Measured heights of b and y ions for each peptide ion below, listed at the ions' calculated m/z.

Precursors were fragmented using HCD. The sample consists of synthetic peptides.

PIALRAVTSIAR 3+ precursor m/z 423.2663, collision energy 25
[175.1190,2] y1;
[211.1441,6] b2;
[361.2396,1] b7^2+;
[446.2722,3] y4;
[493.8089,5] y9^2+;
[529.3275,100] y10^2+;
[547.3198,4] y5;
[585.8695,49] y11^2+

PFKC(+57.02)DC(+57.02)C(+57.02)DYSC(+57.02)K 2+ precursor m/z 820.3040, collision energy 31
[147.1128,26] y1;
[245.1284,45] b2;
[307.1435,73] y2;
[373.2234,21] b3;
[394.1755,58] y3;
[533.2541,14] b4;
[542.1883,7] b8^2+;
[557.2388,58] y4;
[648.2810,24] b5;
[667.2360,6] b10^2+;
[672.2657,15] y5;
[698.2435,80] y10^2+;
[771.7776,40] y11^2+;
[808.3116,8] b6;
[832.2964,14] y6;
[968.3423,4] b7;
[992.3270,41] y7;
[1083.3693,24] b8;
[1107.3540,43] y8;
[1246.4326,10] b9;
[1267.3846,100] y9;
[1333.4646,7] b10;
[1395.4796,31] y10;
[1542.5480,10] y11

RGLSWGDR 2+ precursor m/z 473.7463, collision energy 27
[175.1190,100] y1;
[327.2139,5] b3;
[347.1674,2] y3;
[414.2459,6] b4;
[533.2466,8] y4;
[600.3253,15] b5;
[620.2787,5] y5;
[657.3467,9] b6;
[733.3628,6] y6;
[772.3737,99] b7;
[790.3842,36] y7

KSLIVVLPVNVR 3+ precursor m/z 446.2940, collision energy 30
[175.1190,5] y1;
[274.1874,1] y2;
[292.6794,31] y5^2+;
[329.2183,2] b3;
[349.2214,2] y6^2+;
[388.2303,11] y3;
[442.3024,7] b4;
[487.2987,12] y4;
[541.3708,27] b5;
[584.3515,100] y5;
[640.4392,37] b6;
[697.4355,8] y6;
[753.5233,4] b7;
[796.5040,2] y7

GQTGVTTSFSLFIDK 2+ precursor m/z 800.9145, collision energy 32
[147.1128,11] y1;
[186.0873,49] b2;
[262.1397,25] y2;
[287.1350,16] b3;
[344.1565,5] b4;
[375.2238,16] y3;
[443.2249,8] b5;
[522.2922,34] y4;
[635.3763,10] y5;
[722.4083,22] y6;
[869.4767,19] y7;
[956.5088,35] y8;
[1057.5564,43] y9;
[1158.6041,100] y10;
[1257.6725,14] y11;
[1314.6940,31] y12;
[1415.7417,26] y13

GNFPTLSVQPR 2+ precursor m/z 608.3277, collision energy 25
[172.0717,26] b2;
[272.1717,11] y2;
[319.1401,17] b3;
[400.2303,8] y3;
[416.1928,2] b4;
[449.2613,100] y8^2+;
[499.2987,7] y4;
[522.7955,43] y9^2+;
[586.3307,25] y5;
[630.3246,3] b6;
[699.4148,11] y6;
[800.4625,15] y7;
[897.5153,81] y8;
[944.4836,1] b9;
[1044.5836,3] y9

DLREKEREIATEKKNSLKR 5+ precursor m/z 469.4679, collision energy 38
[175.1190,100] y1;
[208.6526,5] y3^2+;
[252.1686,8] y4^2+;
[291.8591,3] y7^3+;
[303.2139,56] y2;
[309.1901,5] y5^2+;
[352.8526,12] b8^3+;
[373.2376,20] y6^2+;
[385.2194,7] b3;
[390.5473,5] b9^3+;
[416.2980,15] y3;
[437.2851,32] y7^2+;
[464.2540,12] b7^2+;
[501.8064,7] y8^2+;
[503.3300,42] y4;
[528.7753,37] b8^2+;
[552.3302,20] y9^2+;
[567.9917,13] y14^3+;
[576.3197,7] b14^3+;
[585.3173,26] b9^2+;
[617.3729,62] y5;
[620.8359,25] b10^2+;
[642.3569,7] b5;
[671.3597,7] b11^2+;
[735.8810,10] b12^2+;
[745.4679,31] y6;
[799.9285,7] b13^2+

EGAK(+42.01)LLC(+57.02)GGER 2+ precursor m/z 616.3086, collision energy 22
[175.1190,5] y1;
[258.1085,4] b3;
[304.1616,3] y2;
[361.1830,5] y3;
[418.2045,28] y4;
[428.2140,16] b4;
[487.7580,17] y8^2+;
[523.2766,63] y9^2+;
[541.2980,16] b5;
[551.7873,5] y10^2+;
[578.2351,76] y5;
[654.3821,11] b6;
[691.3192,100] y6;
[804.4033,58] y7;
[814.4128,4] b7;
[974.5088,11] y8

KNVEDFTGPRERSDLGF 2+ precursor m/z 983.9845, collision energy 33
[586.2831,18] b5;
[617.8124,11] y11^2+;
[691.3466,86] y12^2+;
[694.3519,11] y6;
[715.3628,7] b12^2+;
[748.8600,21] y13^2+;
[816.3923,100] b14^2+;
[823.3945,4] y7;
[862.9156,7] y15^2+;
[901.4450,11] b16^2+;
[919.9370,7] y16^2+;
[1273.6172,4] b11;
[1381.6859,7] y12

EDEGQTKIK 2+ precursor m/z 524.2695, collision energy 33
[147.1128,100] y1;
[245.0768,14] b2;
[260.1969,16] y2;
[337.7134,12] y6^2+;
[402.2347,33] y7^2+;
[459.7482,20] y8^2+;
[489.3395,26] y4;
[674.4196,41] y6;
[803.4622,28] y7;
[901.4261,12] b8